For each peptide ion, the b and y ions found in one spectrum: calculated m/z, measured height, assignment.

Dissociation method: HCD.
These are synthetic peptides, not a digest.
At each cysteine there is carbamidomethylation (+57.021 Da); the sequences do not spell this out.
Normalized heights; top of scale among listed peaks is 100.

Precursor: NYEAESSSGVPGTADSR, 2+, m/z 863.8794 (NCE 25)
175.119 1 y1
262.151 7 y2
278.114 14 b2
377.178 3 y3
407.156 13 b3
448.215 3 y4
478.193 8 b4
549.263 1 y5
560.765 1 y12^2
606.284 2 y6
607.236 8 b5
625.286 1 y13^2
660.805 1 y14^2
694.268 4 b6
703.337 100 y7
725.326 1 y15^2
781.300 1 b7
802.405 3 y8
806.858 1 y16^2
859.427 10 y9
868.332 1 b8
925.353 3 b9
946.459 8 y10
1024.422 11 b10
1033.491 8 y11
1120.523 11 y12
1178.496 1 b12
1249.566 6 y13
1279.544 1 b13
1320.603 6 y14
1350.581 1 b14
1449.645 3 y15
1465.608 1 b15

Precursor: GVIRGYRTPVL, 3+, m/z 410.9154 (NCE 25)
132.102 23 y1
157.097 5 b2
213.645 1 b4^2
270.181 1 b3
374.721 1 y6^2
401.738 2 b7^2
452.262 18 b8^2
481.283 2 y8^2
500.788 2 b9^2
537.825 42 y9^2
550.322 100 b10^2
646.367 1 b6
805.457 1 y7
1000.569 1 b9

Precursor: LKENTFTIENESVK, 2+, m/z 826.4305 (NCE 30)
147.113 29 y1
242.186 65 b2
246.181 16 y2
333.213 31 y3
371.229 44 b3
462.256 14 y4
485.272 9 b4
576.299 35 y5
586.320 9 b5
705.341 51 y6
733.388 12 b6
769.888 70 y13^2
818.425 51 y7
834.436 12 b7
919.473 90 y8
947.520 12 b8
1066.542 75 y9
1076.562 8 b9
1167.589 39 y10
1190.605 6 b10
1281.632 56 y11
1319.648 2 b11
1406.680 3 b12
1410.675 100 y12

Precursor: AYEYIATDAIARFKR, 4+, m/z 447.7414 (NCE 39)
175.119 83 y1
235.108 63 b2
303.214 4 y2
303.695 2 y4^2
339.214 10 y5^2
364.150 49 b3
395.756 15 y6^2
431.275 100 y7^2
450.282 11 y3
488.788 49 y8^2
527.214 11 b4
539.312 61 y9^2
574.830 60 y10^2
631.372 12 y11^2
640.298 1 b5
677.421 2 y5
712.904 5 y12^2
976.569 1 y8

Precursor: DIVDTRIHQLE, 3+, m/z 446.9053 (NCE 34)
148.060 71 y1
229.118 52 b2
261.145 52 y2
328.187 2 b3
389.203 13 y3
448.751 75 y7^2
475.756 2 b8^2
506.265 37 y8^2
526.262 12 y4
539.786 2 b9^2
555.799 100 y9^2
596.328 1 b10^2
612.341 1 y10^2
639.346 2 y5
700.362 1 b6
795.447 2 y6
813.446 1 b7
896.495 7 y7
950.505 2 b8
1011.522 9 y8

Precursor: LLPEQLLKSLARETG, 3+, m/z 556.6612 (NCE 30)
177.087 1 y2
227.175 12 b2
367.196 1 y7^2
431.243 2 y8^2
462.231 1 y4
487.785 1 y9^2
533.268 5 y5
544.327 1 y10^2
581.329 5 b5
608.356 8 y11^2
646.352 2 y6
672.878 7 y12^2
721.404 100 y13^2
733.384 11 y7
777.946 2 y14^2
861.479 6 y8
974.563 3 y9
1087.647 2 y10
1215.706 1 y11

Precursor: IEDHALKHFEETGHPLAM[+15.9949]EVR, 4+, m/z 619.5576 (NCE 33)
175.119 25 y1
243.134 19 b2
274.187 38 y2
358.161 8 b3
416.223 100 y7^2
484.753 6 y8^2
495.220 6 b4
513.263 5 y9^2
546.285 13 b9^2
548.930 12 b14^3
550.265 8 y4
556.931 8 y14^3
563.787 7 y10^2
566.257 24 b5
610.807 13 b10^2
618.976 9 b16^3
621.302 45 y5
628.309 6 y11^2
679.341 14 b6
692.830 13 y12^2
706.690 16 y18^3
734.387 28 y6
745.032 14 y19^3
754.362 18 b13^2
766.364 25 y13^2
788.046 17 y20^3
822.892 35 b14^2
831.439 59 y7
834.894 9 y14^2

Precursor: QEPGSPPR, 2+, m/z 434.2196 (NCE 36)
175.119 36 y1
272.172 14 y2
305.669 10 y6^2
369.224 15 y3
456.257 13 y4
513.278 32 y5
610.331 100 y6